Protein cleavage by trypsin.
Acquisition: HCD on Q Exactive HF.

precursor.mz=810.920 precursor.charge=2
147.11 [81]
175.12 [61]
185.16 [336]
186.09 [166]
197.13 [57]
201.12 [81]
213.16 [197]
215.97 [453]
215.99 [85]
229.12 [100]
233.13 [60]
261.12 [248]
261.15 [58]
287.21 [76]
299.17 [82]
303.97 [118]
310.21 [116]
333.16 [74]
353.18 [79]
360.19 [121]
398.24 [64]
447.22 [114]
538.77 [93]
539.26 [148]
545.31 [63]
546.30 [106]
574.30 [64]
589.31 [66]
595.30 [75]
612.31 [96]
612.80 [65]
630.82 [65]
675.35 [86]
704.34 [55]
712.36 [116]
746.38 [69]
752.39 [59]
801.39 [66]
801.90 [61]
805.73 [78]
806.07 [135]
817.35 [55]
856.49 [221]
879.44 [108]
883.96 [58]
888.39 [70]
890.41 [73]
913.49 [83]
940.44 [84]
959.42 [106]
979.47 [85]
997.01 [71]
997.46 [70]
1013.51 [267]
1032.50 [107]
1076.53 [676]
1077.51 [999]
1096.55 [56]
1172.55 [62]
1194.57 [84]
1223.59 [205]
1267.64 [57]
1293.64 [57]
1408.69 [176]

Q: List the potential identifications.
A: VIGQFPFQDAELEK [secure, 99%]

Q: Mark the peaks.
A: y(9) (1076.53), a(2) (185.16), y(10) (1223.59), b(2) (213.16), y(12) (1408.69), b(9) (1032.50), y(10)(2+) (612.31), y(9)(2+) (538.77), y(8) (979.47), int. IGQ (299.17), y(1) (147.11), int. GQF (333.16), y(5) (589.31), b(4) (398.24), b(5) (545.31), parent-H2O(2+) (801.90), y(6) (704.34)

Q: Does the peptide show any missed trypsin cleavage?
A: None present.